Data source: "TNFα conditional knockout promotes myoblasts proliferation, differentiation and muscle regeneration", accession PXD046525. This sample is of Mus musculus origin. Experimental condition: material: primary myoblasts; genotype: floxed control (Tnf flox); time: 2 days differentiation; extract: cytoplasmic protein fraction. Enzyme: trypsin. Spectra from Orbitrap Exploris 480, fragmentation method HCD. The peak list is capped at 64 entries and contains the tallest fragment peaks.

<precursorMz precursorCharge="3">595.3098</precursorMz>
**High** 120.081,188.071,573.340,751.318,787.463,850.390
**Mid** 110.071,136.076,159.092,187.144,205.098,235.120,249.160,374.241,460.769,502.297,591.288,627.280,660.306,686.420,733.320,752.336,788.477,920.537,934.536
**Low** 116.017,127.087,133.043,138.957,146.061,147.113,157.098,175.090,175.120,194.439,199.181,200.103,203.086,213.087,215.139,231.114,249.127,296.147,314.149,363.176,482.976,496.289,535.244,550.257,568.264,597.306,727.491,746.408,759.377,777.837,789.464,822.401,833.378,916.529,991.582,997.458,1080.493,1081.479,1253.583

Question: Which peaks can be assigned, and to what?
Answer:
* 147.11 = y_1
* 374.24 = y_3
* 502.30 = y_4
* 573.34 = y_5
* 686.42 = y_6
* 787.46 = y_7
* 934.54 = y_8
* 235.12 = b_2
* 363.18 = b_3
* 591.29 = b_5
* 296.15 = b_5 2+
* 751.32 = b_6
* 850.39 = b_7
* 997.46 = b_8
* 916.53 = y_8-H2O
* 1080.49 = b_9-H2O
* 1081.48 = b_9-NH3
* 187.14 = internal TL-CO
* 200.10 = internal AQ
* 215.14 = internal TL
* 314.15 = internal AQN
* 110.07 = H immonium
* 120.08 = F immonium
* 133.04 = C(cam) immonium

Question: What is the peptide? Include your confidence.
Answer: HPQLDC(+57.02)VFTLAQNLK
Reliability: near certain, 99%

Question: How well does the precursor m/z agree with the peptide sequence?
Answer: Calculated m/z 595.3102 implies an error of -0.6 ppm.

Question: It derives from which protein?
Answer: Utrophin (Utrn, E9Q6R7), residues 2278 to 2292.